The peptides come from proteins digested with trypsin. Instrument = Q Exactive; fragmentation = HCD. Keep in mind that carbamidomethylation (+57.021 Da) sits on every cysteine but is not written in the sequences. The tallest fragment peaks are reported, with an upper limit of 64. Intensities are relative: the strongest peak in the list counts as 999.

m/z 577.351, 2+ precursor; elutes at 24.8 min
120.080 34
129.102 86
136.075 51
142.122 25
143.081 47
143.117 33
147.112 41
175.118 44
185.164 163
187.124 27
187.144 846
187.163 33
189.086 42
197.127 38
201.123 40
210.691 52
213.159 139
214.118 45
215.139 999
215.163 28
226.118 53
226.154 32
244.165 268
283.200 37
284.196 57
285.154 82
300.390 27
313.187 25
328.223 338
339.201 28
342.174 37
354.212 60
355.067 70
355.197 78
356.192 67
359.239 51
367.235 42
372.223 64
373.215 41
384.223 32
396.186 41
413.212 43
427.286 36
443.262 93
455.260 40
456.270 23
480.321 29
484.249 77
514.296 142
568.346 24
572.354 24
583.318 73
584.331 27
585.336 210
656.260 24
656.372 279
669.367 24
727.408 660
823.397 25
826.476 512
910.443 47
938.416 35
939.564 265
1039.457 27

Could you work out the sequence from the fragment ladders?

With m/z 577.351 and charge 2+, the precursor has a neutral mass of 1152.687 Da.

The y ions, taken from the C-terminus, build up from water plus a proton (19.018):
y1 147.112: +128.094 = K
y2 244.165: +97.053 = P
y3 372.223: +128.058 = Q
y4 443.262: +71.039 = A
y5 514.296: +71.034 = A
y6 585.336: +71.040 = A
y7 656.372: +71.036 = A
y8 727.408: +71.036 = A
y9 826.476: +99.068 = V
y10 939.564: +113.088 = L/I
Spacing between the final y ion and MH+: 214.13 = a gap consistent with L/I + T

b-ion ladder, read starting at the N-terminus, from a single proton (1.007):
b2 215.139: +214.132 = a gap consistent with L/I + T
b3 328.223: +113.084 = L/I
b4 427.286: +99.063 = V

Putting the steps together: {214.132}LVAAAAAQPK. This is not a full sequence. Read L as L or I.

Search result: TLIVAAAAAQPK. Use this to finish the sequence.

214.132 = TL (calculated 214.132)
The whole peptide comes to 1152.687 Da, against 1152.687 measured.

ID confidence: 99%
Assigned peaks:
215.139,b2
187.144,a2
727.408,y8
826.476,y9
328.223,b3
656.372,y7
244.165,y2
939.564,y10
585.336,y6
185.164,int IV-CO
514.296,y5
213.159,int IV
443.262,y4
129.102,y1-H2O
285.154,int AAAA
355.197,y3-NH3
372.223,y3
354.212,y3-H2O
284.196,int IVA
226.118,int QP
143.081,int AA
214.118,int AAA
147.112,y1
197.127,b2-H2O
342.174,int AAAQ
427.286,b4
226.154,y2-H2O
480.321,b5-H2O
313.187,int VAAA
568.346,precursor-H2O^2